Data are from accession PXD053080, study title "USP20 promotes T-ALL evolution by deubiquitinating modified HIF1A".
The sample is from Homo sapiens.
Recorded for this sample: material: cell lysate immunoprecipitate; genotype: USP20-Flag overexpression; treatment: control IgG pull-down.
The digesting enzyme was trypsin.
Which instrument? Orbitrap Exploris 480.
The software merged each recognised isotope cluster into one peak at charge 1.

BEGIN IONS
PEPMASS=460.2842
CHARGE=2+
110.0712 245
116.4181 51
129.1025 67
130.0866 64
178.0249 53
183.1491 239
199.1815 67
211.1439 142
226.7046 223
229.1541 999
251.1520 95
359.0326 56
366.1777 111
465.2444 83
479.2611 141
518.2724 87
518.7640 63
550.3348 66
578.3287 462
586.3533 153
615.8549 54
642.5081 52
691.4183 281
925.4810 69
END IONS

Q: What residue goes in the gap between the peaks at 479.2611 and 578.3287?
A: The gap comes to 99.0676. The residue that fits is valine (V), residue mass 99.0684.

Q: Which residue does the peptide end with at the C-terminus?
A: Residue: leucine or isoleucine (L/I).

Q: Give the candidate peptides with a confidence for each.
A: LHDLVLPL
Estimated confidence: almost certain, 98%

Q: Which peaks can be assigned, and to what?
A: y2 (229.15); b2 (251.15); b3 (366.18); b4 (479.26); b5 (578.33); b6 (691.42); y2-18 (211.14); a5 (550.33); internal HDLV (465.24); imm. H (110.07)